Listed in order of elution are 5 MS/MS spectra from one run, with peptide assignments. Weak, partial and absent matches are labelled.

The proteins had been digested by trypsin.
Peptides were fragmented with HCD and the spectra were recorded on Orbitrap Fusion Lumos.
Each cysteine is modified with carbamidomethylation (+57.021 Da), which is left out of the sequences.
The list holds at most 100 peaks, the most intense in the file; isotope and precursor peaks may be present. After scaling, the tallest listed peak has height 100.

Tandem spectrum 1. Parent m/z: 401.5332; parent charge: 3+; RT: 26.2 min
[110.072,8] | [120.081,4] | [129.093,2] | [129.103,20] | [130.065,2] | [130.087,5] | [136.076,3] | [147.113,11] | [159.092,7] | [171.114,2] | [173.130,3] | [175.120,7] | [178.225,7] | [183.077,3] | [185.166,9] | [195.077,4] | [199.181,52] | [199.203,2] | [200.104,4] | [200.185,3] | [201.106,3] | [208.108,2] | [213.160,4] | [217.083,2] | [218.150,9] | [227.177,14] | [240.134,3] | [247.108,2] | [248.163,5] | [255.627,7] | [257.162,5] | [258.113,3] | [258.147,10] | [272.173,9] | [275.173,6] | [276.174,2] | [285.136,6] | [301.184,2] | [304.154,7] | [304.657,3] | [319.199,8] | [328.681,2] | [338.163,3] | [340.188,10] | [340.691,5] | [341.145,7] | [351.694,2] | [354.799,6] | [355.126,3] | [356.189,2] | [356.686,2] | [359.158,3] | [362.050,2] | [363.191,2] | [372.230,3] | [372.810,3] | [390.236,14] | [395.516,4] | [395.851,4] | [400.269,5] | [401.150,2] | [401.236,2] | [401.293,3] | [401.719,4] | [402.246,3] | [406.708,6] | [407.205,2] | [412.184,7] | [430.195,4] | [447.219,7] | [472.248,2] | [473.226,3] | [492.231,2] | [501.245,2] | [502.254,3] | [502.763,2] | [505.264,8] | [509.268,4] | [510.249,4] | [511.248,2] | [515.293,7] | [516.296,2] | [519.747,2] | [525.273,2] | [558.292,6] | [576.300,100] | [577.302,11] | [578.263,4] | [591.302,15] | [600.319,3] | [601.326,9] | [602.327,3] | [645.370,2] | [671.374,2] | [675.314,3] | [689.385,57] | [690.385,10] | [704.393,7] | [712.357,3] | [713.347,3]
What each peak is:
mz,ion
110.072,H immonium
120.081,F immonium
129.103,y1-H2O
130.087,y1-NH3
147.113,y1
255.627,b4-NH3 2+
257.162,y2-H2O
258.147,y2-NH3
275.173,y2
276.174,y2 isotope
285.136,b2
304.154,b5-NH3 2+
304.657,b5-NH3 2+ isotope
338.163,y6 2+
430.195,y4-NH3
447.219,y4
509.268,b4-H2O
510.249,b4-NH3
511.248,b4-NH3 isotope
578.263,y5
675.314,y6
ID: HFKNPMGDQK with an M+1 precursor
ID confidence: confident
Formula: C52H80N16O15S; Calculated mass: 1200.5710 Da; Matched intensity: 18%; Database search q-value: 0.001

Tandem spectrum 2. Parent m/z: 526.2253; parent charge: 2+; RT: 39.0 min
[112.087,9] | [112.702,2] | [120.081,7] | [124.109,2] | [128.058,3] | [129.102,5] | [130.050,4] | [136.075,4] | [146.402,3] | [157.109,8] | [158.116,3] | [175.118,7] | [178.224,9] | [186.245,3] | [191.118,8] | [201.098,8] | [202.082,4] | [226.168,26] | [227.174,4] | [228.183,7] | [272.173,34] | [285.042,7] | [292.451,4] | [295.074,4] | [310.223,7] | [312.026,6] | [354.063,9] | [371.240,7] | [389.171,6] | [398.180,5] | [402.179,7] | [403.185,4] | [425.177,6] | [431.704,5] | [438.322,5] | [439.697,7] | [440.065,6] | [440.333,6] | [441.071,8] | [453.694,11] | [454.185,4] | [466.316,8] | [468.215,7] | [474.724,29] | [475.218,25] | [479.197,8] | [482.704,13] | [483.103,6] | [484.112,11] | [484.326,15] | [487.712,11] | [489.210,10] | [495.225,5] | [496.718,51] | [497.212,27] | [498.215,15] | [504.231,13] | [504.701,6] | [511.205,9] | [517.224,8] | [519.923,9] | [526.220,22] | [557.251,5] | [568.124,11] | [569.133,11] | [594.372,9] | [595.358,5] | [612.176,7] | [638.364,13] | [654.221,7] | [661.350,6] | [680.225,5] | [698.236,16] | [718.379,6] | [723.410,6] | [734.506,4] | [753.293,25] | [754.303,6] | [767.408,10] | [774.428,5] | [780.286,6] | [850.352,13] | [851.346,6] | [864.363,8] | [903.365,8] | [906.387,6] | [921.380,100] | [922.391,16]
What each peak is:
mz,ion
112.087,R-NH3 immonium
157.109,y1-H2O
175.118,y1
272.173,y2
371.240,y3
440.065,b4
466.316,y4-H2O
484.326,y4
517.224,parent-H2O 2+
568.124,b5
595.358,y5-NH3
ID: GAEEQLVPR + an iron(III) ion in place of three protons (+52.911 Da) (site open)
ID confidence: possible

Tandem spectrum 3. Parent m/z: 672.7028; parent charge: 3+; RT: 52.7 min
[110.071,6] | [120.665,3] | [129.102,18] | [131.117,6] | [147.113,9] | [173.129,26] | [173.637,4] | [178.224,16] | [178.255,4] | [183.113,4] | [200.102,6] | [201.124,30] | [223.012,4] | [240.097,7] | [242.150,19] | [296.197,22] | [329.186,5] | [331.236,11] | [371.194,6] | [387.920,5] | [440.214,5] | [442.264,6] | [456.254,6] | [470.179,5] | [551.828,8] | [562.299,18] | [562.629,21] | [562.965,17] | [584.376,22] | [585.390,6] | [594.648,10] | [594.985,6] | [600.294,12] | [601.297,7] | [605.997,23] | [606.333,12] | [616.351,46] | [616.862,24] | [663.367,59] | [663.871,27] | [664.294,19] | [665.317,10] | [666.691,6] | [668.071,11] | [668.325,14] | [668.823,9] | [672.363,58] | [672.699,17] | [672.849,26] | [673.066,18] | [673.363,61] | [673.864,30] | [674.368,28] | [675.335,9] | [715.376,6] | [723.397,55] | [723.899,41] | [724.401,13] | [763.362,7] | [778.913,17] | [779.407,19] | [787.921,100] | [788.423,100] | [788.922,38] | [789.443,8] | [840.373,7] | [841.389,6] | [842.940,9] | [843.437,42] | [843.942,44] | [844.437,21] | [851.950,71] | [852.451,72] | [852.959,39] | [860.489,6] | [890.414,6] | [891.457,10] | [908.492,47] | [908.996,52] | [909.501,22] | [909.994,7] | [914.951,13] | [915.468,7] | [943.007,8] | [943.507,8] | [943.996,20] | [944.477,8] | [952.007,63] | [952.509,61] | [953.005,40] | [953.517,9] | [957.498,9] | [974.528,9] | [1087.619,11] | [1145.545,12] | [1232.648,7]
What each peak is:
mz,ion
110.071,H immonium
129.102,y1-H2O
147.113,y1
173.129,a2
183.113,b2-H2O
201.124,b2
242.150,int. LQ
296.197,b3-H2O
371.194,int. LQE
442.264,b4
551.828,y9 2+
584.376,y5
605.997,y15 3+
606.333,y15 3+ isotope
616.351,y10 2+
666.691,parent-H2O 3+
672.699,parent 3+
723.397,y12 2+
723.899,y12 2+ isotope
724.401,y12 2+ 2nd isotope
778.913,y13-H2O 2+
779.407,y13-NH3 2+
787.921,y13 2+
788.423,y13 2+ isotope
788.922,y13 2+ 2nd isotope
842.940,y14-H2O 2+
843.437,y14-NH3 2+
843.942,y14-NH3 2+ isotope
844.437,y14-NH3 2+ 2nd isotope
851.950,y14 2+
852.451,y14 2+ isotope
852.959,y14 2+ 2nd isotope
908.492,y15 2+
908.996,y15 2+ isotope
909.501,y15 2+ 2nd isotope
909.994,y15 2+ 3rd isotope
943.007,y16-H2O 2+
943.507,y16-H2O 2+ isotope
952.007,y16 2+
952.509,y16 2+ isotope
953.005,y16 2+ 2nd isotope
ID: LSLQEVDERPQHPLQVK
ID confidence: confident
Formula: C88H146N26O28; Calculated mass: 2015.0800 Da; Matched intensity: 63%; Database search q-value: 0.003

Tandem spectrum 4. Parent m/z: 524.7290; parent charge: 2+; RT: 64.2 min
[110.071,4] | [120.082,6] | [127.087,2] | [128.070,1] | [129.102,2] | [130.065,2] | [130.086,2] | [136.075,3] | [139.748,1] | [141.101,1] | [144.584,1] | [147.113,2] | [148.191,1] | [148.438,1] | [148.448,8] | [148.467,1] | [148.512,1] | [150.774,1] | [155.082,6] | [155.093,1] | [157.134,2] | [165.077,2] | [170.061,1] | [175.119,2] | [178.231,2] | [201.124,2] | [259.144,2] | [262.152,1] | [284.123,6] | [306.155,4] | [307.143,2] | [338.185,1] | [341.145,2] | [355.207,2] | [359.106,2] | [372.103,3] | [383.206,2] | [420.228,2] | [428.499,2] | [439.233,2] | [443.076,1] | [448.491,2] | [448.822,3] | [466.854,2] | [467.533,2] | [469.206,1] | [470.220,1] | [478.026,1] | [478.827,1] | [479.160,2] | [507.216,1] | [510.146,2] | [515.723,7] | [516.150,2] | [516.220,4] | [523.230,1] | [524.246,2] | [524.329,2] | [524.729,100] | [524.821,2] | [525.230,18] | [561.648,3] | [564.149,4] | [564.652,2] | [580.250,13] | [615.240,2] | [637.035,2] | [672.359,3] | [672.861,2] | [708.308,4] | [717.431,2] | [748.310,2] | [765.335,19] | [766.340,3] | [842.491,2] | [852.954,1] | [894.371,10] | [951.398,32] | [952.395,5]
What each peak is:
mz,ion
127.087,a2
155.082,b2
175.119,y1
262.152,y2
284.123,b3
341.145,b4
469.206,b5
515.723,parent-H2O 2+
516.220,parent-H2O 2+ isotope
524.729,parent 2+
525.230,parent 2+ isotope
580.250,y5
708.308,y6
748.310,y7-NH3
765.335,y7
766.340,y7 isotope
894.371,y8
951.398,y9
952.395,y9 isotope
ID: PGEGQGCTSR
ID confidence: confident
Formula: C39H65N15O17S; Calculated mass: 1047.4404 Da; Matched intensity: 66%; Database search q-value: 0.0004

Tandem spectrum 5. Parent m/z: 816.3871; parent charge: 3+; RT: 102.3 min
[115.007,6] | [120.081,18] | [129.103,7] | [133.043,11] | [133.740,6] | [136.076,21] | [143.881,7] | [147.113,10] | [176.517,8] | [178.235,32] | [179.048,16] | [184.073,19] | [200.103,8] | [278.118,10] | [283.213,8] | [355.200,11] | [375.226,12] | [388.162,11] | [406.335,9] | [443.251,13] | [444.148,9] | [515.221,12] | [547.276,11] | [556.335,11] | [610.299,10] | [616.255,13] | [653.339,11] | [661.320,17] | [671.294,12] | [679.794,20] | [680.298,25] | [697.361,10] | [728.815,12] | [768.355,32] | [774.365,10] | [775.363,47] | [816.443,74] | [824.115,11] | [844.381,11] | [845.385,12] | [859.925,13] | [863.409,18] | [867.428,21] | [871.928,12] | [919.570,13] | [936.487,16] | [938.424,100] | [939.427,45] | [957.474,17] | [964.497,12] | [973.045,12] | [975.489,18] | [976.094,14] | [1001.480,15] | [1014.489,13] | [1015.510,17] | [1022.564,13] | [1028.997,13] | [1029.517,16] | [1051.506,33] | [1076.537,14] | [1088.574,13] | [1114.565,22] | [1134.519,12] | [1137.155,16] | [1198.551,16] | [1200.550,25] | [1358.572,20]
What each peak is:
mz,ion
129.103,y1-H2O
133.043,C(cam) immonium
136.076,Y immonium
147.113,y1
375.226,y3
443.251,int. LSEI
515.221,b5-H2O
547.276,y5
661.320,y6
679.794,y11 2+
680.298,y11 2+ isotope
775.363,y7
844.381,b8-H2O
845.385,b8-H2O isotope
938.424,y8
939.427,y8 isotope
957.474,b9-H2O
975.489,b9
1051.506,y9
1088.574,b10
1198.551,y10
1358.572,y11
ID: SGTTWLSEIICM(ox)IYNNGDVEK with an M+1 precursor
ID confidence: confident
Formula: C105H164N26O37S2; Calculated mass: 2445.1192 Da; Matched intensity: 42%; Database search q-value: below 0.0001